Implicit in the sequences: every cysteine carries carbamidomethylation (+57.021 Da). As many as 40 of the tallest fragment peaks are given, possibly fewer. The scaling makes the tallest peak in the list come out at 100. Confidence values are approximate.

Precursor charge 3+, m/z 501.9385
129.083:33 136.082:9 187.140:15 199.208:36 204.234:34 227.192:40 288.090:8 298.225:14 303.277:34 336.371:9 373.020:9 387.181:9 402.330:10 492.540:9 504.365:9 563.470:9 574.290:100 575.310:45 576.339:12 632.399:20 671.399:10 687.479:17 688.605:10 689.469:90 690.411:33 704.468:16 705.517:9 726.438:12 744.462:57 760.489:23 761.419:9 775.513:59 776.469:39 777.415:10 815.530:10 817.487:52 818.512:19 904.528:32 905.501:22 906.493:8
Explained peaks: 574.290 b6
Sequences that fit:
1. KAASTDLGAGETVVGK | tentative, 60%
Precursor neutral mass: 1502.794 Da

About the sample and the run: Sample conditions: run type: standard. The experiment used HCD for fragmentation. Sample: chemically synthesised peptides.